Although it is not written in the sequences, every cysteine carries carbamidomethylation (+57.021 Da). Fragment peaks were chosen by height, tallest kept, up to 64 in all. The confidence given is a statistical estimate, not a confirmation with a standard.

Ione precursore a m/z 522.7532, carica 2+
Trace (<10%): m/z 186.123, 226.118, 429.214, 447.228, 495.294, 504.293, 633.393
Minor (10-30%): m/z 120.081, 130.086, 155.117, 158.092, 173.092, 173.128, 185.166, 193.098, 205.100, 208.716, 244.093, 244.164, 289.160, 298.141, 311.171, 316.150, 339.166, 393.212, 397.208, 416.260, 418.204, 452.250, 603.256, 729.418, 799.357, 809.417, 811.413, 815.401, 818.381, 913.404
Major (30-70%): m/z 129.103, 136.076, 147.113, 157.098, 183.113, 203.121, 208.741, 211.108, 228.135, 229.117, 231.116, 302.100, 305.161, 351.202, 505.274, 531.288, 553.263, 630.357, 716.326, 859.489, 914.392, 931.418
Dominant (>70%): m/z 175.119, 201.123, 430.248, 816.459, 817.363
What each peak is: 120.081 -> imm(F), 129.103 -> y1-H2O, 130.086 -> y1-NH3, 136.076 -> imm(Y), 147.113 -> y1, 211.108 -> b2-NH3, 228.135 -> b2, 311.171 -> b3-H2O, 351.202 -> y3, 553.263 -> y5, 716.326 -> y6, 799.357 -> y7-H2O, 913.404 -> y8-H2O, 914.392 -> y8-NH3, 931.418 -> y8
Plausible peptides:
#1 LNTYSDGFK (99%)
PTMs: none; Chemical formula: C47H69N11O16; Calculated mass: 1043.4924 Da; Cleavages seen: 6 of 8; Species: Liquorilactobacillus hordei

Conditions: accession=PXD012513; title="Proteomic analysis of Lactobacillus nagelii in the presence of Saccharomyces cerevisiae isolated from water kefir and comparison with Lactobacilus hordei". The sample: organism: Liquorilactobacillus hordei; strain: TMW 1.1822; material: whole culture cells; treatment: none (single culture); time: 10 hour; medium: water kefir medium. The protease here was trypsin. Measured on Q Exactive HF (HCD).